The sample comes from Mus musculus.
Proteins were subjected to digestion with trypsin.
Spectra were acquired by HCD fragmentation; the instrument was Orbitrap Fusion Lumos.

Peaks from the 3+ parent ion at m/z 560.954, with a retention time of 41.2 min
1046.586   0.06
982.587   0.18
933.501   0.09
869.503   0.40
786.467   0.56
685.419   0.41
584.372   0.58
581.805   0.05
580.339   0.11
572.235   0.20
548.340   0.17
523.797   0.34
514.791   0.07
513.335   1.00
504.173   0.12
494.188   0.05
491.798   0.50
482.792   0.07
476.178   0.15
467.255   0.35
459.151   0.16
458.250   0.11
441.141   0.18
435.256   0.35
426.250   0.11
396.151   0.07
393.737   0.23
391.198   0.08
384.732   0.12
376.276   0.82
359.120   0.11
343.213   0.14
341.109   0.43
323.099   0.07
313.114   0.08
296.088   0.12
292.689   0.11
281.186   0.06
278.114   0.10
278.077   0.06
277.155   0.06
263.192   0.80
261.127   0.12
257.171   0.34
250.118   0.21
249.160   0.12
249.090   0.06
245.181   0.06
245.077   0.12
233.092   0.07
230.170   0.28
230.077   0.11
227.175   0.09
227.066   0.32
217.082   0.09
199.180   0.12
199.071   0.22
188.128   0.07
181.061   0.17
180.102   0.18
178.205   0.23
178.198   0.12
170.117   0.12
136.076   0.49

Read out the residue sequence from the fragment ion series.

The precursor has m/z 560.954 and charge 3+, which gives a neutral mass of 1679.840 Da.

y series from the C-terminal end, starting value H2O + H+ (19.018):
y1 376.276: +357.258 = K(+229.16)
y2 513.335: +137.059 = H
y3 584.372: +71.037 = A
y4 685.419: +101.047 = T
y5 786.467: +101.048 = T
y6 933.501: +147.034 = M(+15.99)
y7 1046.586: +113.085 = L/I
Gap between the last y ion and the whole peptide (MH+): 634.26 = residues left unassigned

b series read N-terminus first; origin at a proton (1.007):
b2 245.077: +244.070 = perhaps D + E, or M(+15.99) + P (order unknown)
b3 359.120: +114.043 = N

b 359.120 plus y 1046.586 differs from the neutral mass plus two protons by 276.15 = perhaps L/I + Y (order unknown)

Reading, N- to C-terminus: <gap 244.070>N<gap 276.15>LM[Oxidation]TTAHK[TMT6plex] (unresolved stretches are given as masses). L = Leu or Ile.

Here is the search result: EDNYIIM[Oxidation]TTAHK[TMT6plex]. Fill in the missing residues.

Gap 244.070 -> ED (244.070)
Gap 276.15 -> YI (276.147)
The whole peptide comes to 1679.839 Da, against 1679.840 measured.

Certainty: 99%
Peak assignments:
376.28  y1
513.34  y2
257.17  y2(2+)
584.37  y3
292.69  y3(2+)
685.42  y4
343.21  y4(2+)
786.47  y5
393.74  y5(2+)
933.50  y6
467.26  y6(2+)
1046.59  y7
523.80  y7(2+)
580.34  y8(2+)
245.08  b2
359.12  b3
384.73  y5-H2O(2+)
869.50  y6-CH4SO
435.26  y6-CH4SO(2+)
458.25  y6-H2O(2+)
982.59  y7-CH4SO
491.80  y7-CH4SO(2+)
514.79  y7-H2O(2+)
548.34  y8-CH4SO(2+)
227.07  b2-H2O
341.11  b3-H2O
504.17  b4-H2O
217.08  a2
199.18  int II-CO
227.18  int II
230.08  int DN
249.09  int M[Oxidation]T
249.16  int YI-CO
250.12  int NY-CO
261.13  int IM[Oxidation]
277.16  int YI
278.11  int NY
391.20  int NYI
136.08  imm. Y
230.17  cleaved tag